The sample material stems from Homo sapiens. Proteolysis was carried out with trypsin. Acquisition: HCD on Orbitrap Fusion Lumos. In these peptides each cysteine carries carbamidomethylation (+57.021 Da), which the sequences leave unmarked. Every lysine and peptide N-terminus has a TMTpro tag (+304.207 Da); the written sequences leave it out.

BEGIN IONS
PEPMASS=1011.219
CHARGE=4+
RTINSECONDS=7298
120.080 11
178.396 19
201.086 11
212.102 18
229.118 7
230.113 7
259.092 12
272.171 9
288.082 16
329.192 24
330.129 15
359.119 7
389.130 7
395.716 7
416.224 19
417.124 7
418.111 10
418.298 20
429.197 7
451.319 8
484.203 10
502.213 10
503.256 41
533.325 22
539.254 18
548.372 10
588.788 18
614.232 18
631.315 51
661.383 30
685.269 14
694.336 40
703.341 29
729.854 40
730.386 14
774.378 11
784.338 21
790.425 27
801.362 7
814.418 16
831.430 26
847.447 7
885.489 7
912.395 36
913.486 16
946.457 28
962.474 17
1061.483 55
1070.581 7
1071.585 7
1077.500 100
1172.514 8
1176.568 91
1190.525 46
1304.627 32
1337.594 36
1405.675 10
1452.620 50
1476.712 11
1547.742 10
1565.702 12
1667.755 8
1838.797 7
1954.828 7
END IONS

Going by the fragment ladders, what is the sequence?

The precursor ion at m/z 1011.219 carries charge 4+, so its neutral mass is 4040.847 Da.

y ions: C-terminus first, starting mass water plus a proton (19.018):
y2 272.171: +253.153 = possibly P + R
y3 329.192: +57.021 = G
y4 416.224: +87.032 = S
y5 503.256: +87.032 = S
y6 631.315: +128.059 = Q
y7 730.386: +99.071 = V
y8 831.430: +101.044 = T
y9 946.457: +115.027 = D
y10 1061.483: +115.026 = D
y11 1190.525: +129.042 = E
y12 1337.594: +147.069 = F
y13 1452.620: +115.026 = D
y14 1565.702: +113.082 = L/I
y(n) 1838.797: +273.095 = possibly C(+57.02) + L/I, or S + W
Subtract the last y ion from the whole peptide (MH+): 2203.06 = a stretch of undetermined residues

The b ions, taken from the N-terminus, build up from a proton (1.007):
b1 418.298: +417.291 = L/I with the terminal +304.21
b2 533.325: +115.027 = D
b3 661.383: +128.058 = Q
b4 790.425: +129.042 = E
b5 847.447: +57.022 = G
b6 962.474: +115.027 = D
b7 1077.500: +115.026 = D
b8 1176.568: +99.068 = V
b9 1304.627: +128.059 = Q
b10 1405.675: +101.048 = T
b11 1476.712: +71.037 = A
b12 1547.742: +71.030 = A

From b 1547.742, y 1838.797 and the neutral mass: 656.32 = a stretch of undetermined residues

Combined: LDQEGDDVQTAA{656.32}{273.095}LDFEDDTVQSSG{253.153}. These steps give only the mass of each gap. Read L as L or I.

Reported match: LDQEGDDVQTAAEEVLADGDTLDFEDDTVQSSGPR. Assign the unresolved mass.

The gap of 656.32 is EEVLAD, calculated 656.302.
The gap of 273.095 is GDT, calculated 273.096.
The gap of 253.153 is PR, calculated 253.154.
Its calculated mass is 4040.842 Da, and the precursor gives 4040.847.

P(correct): 0.99
Fragment matches:
m/z 272.171: y2
m/z 329.192: y3
m/z 416.224: y4
m/z 503.256: y5
m/z 631.315: y6
m/z 730.386: y7
m/z 831.430: y8
m/z 946.457: y9
m/z 1061.483: y10
m/z 1190.525: y11
m/z 1337.594: y12
m/z 1452.620: y13
m/z 1565.702: y14
m/z 1838.797: y17
m/z 418.298: b1
m/z 533.325: b2
m/z 661.383: b3
m/z 790.425: b4
m/z 847.447: b5
m/z 962.474: b6
m/z 1077.500: b7
m/z 1176.568: b8
m/z 1304.627: b9
m/z 1405.675: b10
m/z 1476.712: b11
m/z 1547.742: b12
m/z 1172.514: y11-18
m/z 201.086: internal AE
m/z 212.102: internal QT-18
m/z 229.118: internal EV
m/z 230.113: internal QT
m/z 259.092: internal EE
m/z 288.082: internal GDD
m/z 330.129: internal DDV
m/z 359.119: internal ADGD
m/z 389.130: internal DGDT
m/z 417.124: internal EGDD
m/z 429.197: internal AEEV
m/z 120.080: immonium F